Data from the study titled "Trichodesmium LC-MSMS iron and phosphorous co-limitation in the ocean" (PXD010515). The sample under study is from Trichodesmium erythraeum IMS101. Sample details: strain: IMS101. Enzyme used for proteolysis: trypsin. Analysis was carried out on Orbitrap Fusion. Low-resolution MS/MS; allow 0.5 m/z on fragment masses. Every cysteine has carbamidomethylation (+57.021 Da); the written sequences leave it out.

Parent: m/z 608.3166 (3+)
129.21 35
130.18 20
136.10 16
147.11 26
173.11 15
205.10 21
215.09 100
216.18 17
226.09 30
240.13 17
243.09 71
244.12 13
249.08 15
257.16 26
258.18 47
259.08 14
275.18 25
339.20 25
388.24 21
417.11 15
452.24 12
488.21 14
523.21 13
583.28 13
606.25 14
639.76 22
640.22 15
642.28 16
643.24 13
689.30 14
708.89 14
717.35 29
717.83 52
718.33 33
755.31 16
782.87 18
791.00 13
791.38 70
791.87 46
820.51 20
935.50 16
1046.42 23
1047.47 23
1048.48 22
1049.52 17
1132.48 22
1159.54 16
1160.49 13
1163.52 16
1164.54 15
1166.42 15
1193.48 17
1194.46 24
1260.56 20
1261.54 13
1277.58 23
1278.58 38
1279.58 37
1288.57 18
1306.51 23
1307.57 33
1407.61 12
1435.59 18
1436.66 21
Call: IEFGVNDIDREFLQK, 99%
Precursor error: +1.0 ppm; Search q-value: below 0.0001; Protein: Capsular polysaccharide biosynthesis protein-like (Tery_3098, Q10ZU1); Protein's organism: Trichodesmium erythraeum; Observed mass: 1821.928 Da; Residues whose order the peaks leave open: I1-E2, D7-I8
Ion assignments:
129.21 35 ?
130.18 20 ?
136.10 16 ?
147.11 26 y1
173.11 15 ?
205.10 21 ?
215.09 100 a2
216.18 17 ?
226.09 30 ?
240.13 17 ?
243.09 71 b2
244.12 13 ?
249.08 15 ?
257.16 26 y2-H2O
258.18 47 ?
259.08 14 ?
275.18 25 y2
339.20 25 ?
388.24 21 y3
417.11 15 ?
452.24 12 ?
488.21 14 ?
523.21 13 ?
583.28 13 ?
606.25 14 ?
639.76 22 y10 2+
640.22 15 ?
642.28 16 b6-H2O
643.24 13 ?
689.30 14 y11 2+
708.89 14 ?
717.35 29 ?
717.83 52 y12 2+
718.33 33 b12 2+
755.31 16 ?
782.87 18 ?
791.00 13 ?
791.38 70 y13 2+
791.87 46 ?
820.51 20 y6
935.50 16 y7
1046.42 23 ?
1047.47 23 ?
1048.48 22 ?
1049.52 17 ?
1132.48 22 ?
1159.54 16 b10
1160.49 13 b10 iso1
1163.52 16 y9
1164.54 15 y9 iso1
1166.42 15 ?
1193.48 17 ?
1194.46 24 ?
1260.56 20 y10-NH3 or a11
1261.54 13 ?
1277.58 23 y10
1278.58 38 ?
1279.58 37 ?
1288.57 18 b11
1306.51 23 ?
1307.57 33 ?
1407.61 12 ?
1435.59 18 b12
1436.66 21 ?